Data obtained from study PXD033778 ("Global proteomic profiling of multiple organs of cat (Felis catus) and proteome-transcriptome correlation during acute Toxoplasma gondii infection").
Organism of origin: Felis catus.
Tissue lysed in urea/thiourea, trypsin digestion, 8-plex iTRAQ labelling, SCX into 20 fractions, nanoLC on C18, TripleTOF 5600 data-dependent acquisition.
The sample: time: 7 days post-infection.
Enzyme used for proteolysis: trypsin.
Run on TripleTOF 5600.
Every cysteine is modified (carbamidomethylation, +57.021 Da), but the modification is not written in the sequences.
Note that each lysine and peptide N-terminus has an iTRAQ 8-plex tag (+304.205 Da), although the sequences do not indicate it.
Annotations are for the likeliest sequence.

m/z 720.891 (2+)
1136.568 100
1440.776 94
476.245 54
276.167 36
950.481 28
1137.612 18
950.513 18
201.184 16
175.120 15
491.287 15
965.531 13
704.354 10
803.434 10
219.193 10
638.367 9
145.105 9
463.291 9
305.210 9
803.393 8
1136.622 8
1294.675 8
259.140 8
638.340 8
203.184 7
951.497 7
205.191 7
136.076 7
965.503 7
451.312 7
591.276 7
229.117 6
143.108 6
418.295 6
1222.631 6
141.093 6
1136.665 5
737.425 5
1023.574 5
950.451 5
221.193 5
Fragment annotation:
y1 175.120
y2 276.167
y4 476.245
y5 591.276
y6 704.354
y7 803.434
y8 950.481
b1 491.287
b2 638.367
b3 737.425
b5 965.531
y2-NH3 259.140
a1 463.291
precursor 1440.776
whole tag 305.210
Candidate: WFVLDAETR
Probability: 0.99
PTMs: only the fixed ones
Chemical formula: C60[13C]7H101N16[15N]O18
Matched intensity: 52%
Bonds covered: 7 of 8
Protein match: EMAP like 4 (EML4, A0ABI7Z535)
Location: 682-690
Species: Felis catus
Observed mass: 1439.767 Da
Stretches of unproven order: A6-E7